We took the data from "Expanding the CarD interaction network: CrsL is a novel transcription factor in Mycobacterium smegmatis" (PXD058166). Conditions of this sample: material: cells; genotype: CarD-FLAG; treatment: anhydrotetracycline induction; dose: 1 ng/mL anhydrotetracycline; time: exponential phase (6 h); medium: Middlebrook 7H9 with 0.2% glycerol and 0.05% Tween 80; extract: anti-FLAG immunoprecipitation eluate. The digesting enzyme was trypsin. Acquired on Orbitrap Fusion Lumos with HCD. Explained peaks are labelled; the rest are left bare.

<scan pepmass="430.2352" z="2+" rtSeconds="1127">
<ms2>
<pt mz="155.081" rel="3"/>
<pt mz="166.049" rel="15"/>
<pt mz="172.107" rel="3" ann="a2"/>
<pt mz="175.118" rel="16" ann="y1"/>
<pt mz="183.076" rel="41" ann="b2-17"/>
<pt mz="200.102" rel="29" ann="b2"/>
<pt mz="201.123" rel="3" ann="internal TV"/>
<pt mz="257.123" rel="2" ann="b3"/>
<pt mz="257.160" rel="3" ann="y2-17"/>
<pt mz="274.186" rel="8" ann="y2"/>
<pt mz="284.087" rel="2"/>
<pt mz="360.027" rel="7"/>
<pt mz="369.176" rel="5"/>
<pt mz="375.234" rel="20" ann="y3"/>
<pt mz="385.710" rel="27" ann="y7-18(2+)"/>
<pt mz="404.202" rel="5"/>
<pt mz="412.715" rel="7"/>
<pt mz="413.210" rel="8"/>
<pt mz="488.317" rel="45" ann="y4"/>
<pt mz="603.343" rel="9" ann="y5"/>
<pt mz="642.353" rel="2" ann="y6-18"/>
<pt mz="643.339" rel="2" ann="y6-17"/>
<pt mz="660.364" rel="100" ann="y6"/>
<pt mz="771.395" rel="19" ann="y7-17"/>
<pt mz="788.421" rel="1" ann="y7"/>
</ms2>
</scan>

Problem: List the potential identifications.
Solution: AQGDLTVR [high]

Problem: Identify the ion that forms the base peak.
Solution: You are looking at y6 at m/z 660.364, which corresponds to the last 6 residues (GDLTVR), charge 1+.